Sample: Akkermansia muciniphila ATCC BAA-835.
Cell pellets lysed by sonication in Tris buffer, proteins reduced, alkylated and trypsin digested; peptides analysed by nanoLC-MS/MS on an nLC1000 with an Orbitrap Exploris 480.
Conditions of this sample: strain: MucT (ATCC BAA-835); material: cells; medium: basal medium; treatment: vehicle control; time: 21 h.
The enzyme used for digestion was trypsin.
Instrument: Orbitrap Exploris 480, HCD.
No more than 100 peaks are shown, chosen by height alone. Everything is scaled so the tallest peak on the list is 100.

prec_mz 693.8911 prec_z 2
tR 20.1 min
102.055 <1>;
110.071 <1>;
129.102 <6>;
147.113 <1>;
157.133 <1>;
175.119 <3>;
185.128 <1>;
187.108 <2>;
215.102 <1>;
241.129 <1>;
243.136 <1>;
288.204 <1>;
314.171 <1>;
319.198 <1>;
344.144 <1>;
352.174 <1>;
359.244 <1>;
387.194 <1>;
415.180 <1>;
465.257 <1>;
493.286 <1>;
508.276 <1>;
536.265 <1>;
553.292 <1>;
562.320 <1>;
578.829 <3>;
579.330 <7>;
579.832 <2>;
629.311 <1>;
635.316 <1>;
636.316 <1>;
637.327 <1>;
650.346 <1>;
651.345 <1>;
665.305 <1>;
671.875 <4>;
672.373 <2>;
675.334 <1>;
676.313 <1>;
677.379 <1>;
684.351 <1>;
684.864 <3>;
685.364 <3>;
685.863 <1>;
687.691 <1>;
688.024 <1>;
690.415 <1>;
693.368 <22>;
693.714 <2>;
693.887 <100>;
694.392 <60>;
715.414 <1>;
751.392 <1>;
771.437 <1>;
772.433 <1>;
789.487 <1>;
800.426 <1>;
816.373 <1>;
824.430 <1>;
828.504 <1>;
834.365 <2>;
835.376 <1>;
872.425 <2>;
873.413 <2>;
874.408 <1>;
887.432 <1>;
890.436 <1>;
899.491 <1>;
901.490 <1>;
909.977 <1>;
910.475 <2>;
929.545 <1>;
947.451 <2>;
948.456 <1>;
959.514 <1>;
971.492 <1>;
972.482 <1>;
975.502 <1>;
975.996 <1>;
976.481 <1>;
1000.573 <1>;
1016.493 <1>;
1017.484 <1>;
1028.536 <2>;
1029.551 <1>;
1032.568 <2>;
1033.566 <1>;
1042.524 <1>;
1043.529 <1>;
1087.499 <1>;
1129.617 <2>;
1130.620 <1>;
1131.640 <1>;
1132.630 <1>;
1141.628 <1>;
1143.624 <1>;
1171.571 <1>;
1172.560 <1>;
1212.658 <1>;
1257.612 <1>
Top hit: TREATLQVELAR
Conf.: near certain, 99%
Mods: none | Intensity explained: 62% | Bonds covered: 10 of 11 | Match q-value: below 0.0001 | Species: Akkermansia muciniphila | Measured neutral mass: 1385.768 Da | Stretches of unproven order: T1-R2
Matched peaks:
parent++: 693.887
parent++ isotope: 694.392
y1: 175.119
parent-NH3++: 685.364
y10: 1129.617
b9: 1028.536
b11: 1212.658
y9: 1000.573
y3: 359.244
b2-NH3: 241.129
b7: 800.426
parent-NH3++ isotope: 685.863
y6: 715.414
b10-H2O++: 562.320
y8: 929.545
y10 isotope: 1130.620
y7: 828.504
a7: 772.433
Imm-E: 102.055
b3: 387.194
b8: 899.491
b10: 1141.628
Probably co-isolated: KMTAEDSALVNEVKDKTAK/3 at m/z 693.37, with y1 147.113, y3 319.198, y6 690.415, y7 789.487, b8 834.365, b9 947.451, y9 1032.568, y10 1131.640